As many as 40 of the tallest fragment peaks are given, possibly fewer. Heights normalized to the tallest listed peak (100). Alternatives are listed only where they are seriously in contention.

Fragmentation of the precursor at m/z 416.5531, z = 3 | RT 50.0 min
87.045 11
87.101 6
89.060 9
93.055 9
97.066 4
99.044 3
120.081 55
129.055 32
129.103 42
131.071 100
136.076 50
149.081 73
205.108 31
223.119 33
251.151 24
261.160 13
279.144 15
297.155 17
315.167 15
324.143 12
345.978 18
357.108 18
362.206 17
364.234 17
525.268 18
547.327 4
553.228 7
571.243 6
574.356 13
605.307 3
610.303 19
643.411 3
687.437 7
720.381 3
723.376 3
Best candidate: LHLMDIYTNK, confident, 99%
Modified residues: none; Formula: C56H90N14O16S; Monoisotopic mass: 1246.6380 Da; Mass error: -0.4 ppm; Protein's organism: Plasmodium falciparum; Residues the ladder does not order: L1-H2, M4-D5, N9-K10
Ions assigned: 129.103: y1-H2O, 136.076: immonium Y, 251.151: b2, 261.160: y2, 362.206: y3, 364.234: b3, 525.268: y4, 610.303: b5, 723.376: b6

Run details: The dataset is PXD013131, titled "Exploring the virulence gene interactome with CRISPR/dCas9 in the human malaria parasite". The sample under study is from Plasmodium falciparum 3D7. The sample: strain: 3D7. Peptides were produced with trypsin as the protease. Spectra from Q Exactive HF-X, fragmentation method HCD.